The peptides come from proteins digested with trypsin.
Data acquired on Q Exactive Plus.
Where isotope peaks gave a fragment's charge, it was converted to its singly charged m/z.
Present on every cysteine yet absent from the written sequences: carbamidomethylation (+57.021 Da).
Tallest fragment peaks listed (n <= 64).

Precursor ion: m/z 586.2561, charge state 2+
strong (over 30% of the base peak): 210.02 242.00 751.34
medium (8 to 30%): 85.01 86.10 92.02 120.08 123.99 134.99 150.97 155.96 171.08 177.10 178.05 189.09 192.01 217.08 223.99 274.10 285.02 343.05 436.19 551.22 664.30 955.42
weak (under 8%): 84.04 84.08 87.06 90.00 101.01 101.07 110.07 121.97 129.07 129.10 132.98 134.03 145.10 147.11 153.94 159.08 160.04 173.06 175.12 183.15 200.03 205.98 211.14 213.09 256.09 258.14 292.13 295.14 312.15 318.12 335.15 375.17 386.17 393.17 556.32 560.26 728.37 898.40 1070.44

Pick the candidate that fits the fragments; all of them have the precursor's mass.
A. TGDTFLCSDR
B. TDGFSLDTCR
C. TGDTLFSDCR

Answer: B

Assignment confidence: very high
Annotation: L/I immonium = 86.10 | F immonium = 120.08 | y1 = 175.12 | a2 = 189.09 | b2 = 217.08 | b3-H2O = 256.09 | b3 = 274.10 | internal GFS = 292.13 | y2-NH3 = 318.12 | y2 = 335.15 | y3 = 436.19 | y4 = 551.22 | y5 = 664.30 | y6 = 751.34 | y7 = 898.40 | y8 = 955.42